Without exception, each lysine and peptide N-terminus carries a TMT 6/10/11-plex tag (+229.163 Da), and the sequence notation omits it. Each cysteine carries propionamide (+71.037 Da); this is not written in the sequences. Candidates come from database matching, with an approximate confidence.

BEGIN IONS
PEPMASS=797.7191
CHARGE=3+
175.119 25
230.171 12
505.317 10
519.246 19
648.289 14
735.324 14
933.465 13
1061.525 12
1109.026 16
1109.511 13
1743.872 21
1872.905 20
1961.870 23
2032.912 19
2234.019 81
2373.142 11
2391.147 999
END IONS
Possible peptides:
1. CDESPNREVQSSEAEALAR, 90%
Modified residues: only the fixed ones; Molecular formula: C93[13C]4H160N29[15N]O38S; Monoisotopic mass: 2390.1335 Da; Precursor error: +0.8 ppm; Explained intensity: 91%; Bonds covered: 8 of 18; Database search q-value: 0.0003; Measured neutral mass: 2390.135 Da; Order not shown by the fragments: C1-D2, P5-V9, S11-E15, L17-A18
Peak identities: 175.119: y1 | 230.171: intact tag | 519.246: b2 | 648.289: b3 | 735.324: b4 | 933.465: y9 | 1061.525: y10 | 1109.026: b18²⁺ | 1743.872: y16 | 1872.905: y17 | 1961.870: b15 | 2032.912: b16 | 2391.147: prec

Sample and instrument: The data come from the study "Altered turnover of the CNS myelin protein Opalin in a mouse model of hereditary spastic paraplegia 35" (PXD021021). The sample under study is from Mus musculus. Recorded for this sample: material: brain myelin; mixed conditions: wild type and FA2H knockout at 6, 13 and 17 months. Enzyme: trypsin. Acquired on LTQ Orbitrap Velos. Fragment peaks have been charge-reduced to 1+ wherever their charge could be determined.